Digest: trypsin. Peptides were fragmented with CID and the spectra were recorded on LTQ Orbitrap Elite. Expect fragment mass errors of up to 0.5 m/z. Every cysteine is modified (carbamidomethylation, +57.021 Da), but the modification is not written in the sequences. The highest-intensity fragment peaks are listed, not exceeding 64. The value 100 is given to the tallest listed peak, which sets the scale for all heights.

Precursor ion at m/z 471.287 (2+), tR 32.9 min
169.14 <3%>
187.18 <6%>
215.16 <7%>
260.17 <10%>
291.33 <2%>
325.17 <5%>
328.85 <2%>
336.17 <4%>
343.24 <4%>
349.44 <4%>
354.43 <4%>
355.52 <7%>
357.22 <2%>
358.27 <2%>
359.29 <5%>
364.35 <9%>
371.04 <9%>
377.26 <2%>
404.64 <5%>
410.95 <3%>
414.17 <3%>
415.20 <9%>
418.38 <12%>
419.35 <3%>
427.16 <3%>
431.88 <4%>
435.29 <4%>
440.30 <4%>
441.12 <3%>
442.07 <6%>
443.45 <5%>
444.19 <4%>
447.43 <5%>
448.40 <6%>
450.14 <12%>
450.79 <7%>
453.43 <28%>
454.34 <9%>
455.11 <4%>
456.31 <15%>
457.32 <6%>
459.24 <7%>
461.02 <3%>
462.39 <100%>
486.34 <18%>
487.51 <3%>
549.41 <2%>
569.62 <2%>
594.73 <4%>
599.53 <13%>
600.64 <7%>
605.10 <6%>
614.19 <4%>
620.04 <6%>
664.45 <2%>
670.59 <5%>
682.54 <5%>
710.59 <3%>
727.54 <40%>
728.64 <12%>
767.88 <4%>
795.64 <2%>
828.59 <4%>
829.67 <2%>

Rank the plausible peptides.
LTQLPELK (99%)

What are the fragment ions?
y_2+ +LK: 260.17
y_4+ +PE: 486.34
y_5+ +L: 599.53
y_6+ +Q: 727.54
y_6++: 364.35
y_7+ +T: 828.59
y_7++: 415.20
b_2+ +LT: 215.16
b_3+ +Q: 343.24
b_4+ +L: 456.31
b_6+ +PE: 682.54
b_7+ +L: 795.64
b_3-H2O+: 325.17
b_6-H2O+: 664.45
a_2+: 187.18
parent-H2O++: 462.39
b_4+ 13C: 457.32
y_4+ 13C: 487.51
y_6+ 13C: 728.64
y_7+ 13C: 829.67